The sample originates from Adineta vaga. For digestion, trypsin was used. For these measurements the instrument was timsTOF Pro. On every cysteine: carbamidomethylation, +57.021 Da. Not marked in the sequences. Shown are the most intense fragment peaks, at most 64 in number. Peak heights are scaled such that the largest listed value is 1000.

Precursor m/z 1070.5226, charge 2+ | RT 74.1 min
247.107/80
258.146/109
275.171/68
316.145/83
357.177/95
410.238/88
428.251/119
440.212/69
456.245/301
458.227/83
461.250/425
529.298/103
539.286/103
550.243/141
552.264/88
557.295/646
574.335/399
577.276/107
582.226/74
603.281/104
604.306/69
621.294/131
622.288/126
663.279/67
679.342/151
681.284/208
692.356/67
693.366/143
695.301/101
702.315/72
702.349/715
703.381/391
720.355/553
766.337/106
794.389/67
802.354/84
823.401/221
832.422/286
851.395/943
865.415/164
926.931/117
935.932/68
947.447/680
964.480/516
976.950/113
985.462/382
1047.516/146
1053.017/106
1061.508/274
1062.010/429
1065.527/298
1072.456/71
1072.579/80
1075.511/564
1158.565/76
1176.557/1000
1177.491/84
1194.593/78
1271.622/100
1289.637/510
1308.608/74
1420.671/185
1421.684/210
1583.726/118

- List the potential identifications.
  AVVGETYMLTQDEELWQK
P(correct): 0.99

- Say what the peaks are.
  258.146 y2-NH3
275.171 y2
428.251 a5
456.245 b5
458.227 LTQD internal
461.250 y3
529.298 a6
539.286 b6-H2O
557.295 b6
574.335 y4
692.356 a7
702.349 b7-H2O
703.381 y5
720.355 b7
823.401 a8
832.422 y6
851.395 b8
926.931 y15-H2O(2+)
935.932 y15(2+)
947.447 y7
964.480 b9
976.950 y16-NH3(2+)
985.462 y16(2+)
1047.516 b10-H2O
1061.508 precursor-H2O(2+)
1062.010 precursor-NH3(2+)
1065.527 b10
1075.511 y8
1176.557 y9
1271.622 y10-H2O
1289.637 y10
1308.608 b12
1420.671 y11
1421.684 y11+i
1583.726 y12

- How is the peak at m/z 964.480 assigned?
  The peak at m/z 964.480 is b9: the first 9 residues (AVVGETYML), charge 1+.

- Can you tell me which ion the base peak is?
  mz=1176.557; ion=y9; description=the last 9 residues (TQDEELWQK), charge 1+